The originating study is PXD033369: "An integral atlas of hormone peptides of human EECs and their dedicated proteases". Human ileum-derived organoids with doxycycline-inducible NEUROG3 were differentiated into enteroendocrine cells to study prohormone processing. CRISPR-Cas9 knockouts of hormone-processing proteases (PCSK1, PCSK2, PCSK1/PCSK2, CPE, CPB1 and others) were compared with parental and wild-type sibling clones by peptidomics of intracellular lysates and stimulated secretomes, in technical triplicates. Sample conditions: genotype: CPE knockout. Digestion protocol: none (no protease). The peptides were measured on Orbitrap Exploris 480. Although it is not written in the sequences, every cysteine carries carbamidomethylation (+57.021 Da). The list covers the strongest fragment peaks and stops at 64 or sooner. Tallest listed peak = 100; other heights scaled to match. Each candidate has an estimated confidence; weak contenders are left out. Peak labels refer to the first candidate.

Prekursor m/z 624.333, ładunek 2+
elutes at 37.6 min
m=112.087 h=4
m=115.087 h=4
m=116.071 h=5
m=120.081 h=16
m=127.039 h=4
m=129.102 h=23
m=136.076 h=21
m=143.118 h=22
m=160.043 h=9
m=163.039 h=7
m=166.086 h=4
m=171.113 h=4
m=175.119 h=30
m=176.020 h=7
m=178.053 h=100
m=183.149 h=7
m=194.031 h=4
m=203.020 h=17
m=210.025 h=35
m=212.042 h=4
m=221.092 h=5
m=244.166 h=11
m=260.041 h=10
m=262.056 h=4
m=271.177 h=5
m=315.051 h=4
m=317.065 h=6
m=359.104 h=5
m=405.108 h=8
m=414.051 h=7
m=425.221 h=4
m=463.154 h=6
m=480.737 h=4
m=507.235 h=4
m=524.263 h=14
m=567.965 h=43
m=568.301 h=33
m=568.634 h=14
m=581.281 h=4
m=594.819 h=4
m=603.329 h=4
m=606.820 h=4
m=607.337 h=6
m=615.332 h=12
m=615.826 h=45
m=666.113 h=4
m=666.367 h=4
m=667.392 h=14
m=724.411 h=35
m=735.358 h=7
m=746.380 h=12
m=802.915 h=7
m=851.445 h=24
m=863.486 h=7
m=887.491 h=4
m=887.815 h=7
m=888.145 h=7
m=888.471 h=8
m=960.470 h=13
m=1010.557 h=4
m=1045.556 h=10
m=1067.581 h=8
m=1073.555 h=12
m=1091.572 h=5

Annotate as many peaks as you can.
| m/z | ion |
|---|---|
| 175.119 | y1 +R |
| 667.392 | y6 |
| 724.411 | y7 +G |
| 221.092 | b2 +YG |
| 524.263 | b4 +FR |
| 581.281 | b5 +G |
| 735.358 | b7 +PG |
| 960.470 | b9 +PQ |
| 480.737 | b9^2 |
| 1073.555 | b10 +L |
| 271.177 | y2-17 |
| 863.486 | y8-17 |
| 1010.557 | y9-17 |
| 1067.581 | y10-17 |
| 507.235 | b4-17 |
| 1045.556 | a10 |
| 615.332 | precursor-18^2 |
| 615.826 | precursor-17^2 |
| 112.087 | imm(R-17) |
| 120.081 | imm(F) |
| 136.076 | imm(Y) |

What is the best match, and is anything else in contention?
YGFRGPGPQLR
Estimated confidence: very likely

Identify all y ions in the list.
y1, y6 and y7.

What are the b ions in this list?
b2, b4, b5, b7, b9 and b10.

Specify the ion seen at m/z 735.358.
The peak at m/z 735.358 belongs to b7, i.e. the first 7 residues (YGFRGPG), charge 1+.

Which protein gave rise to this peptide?
Chromogranin-A (CHGA, P10645), residues 381 to 391.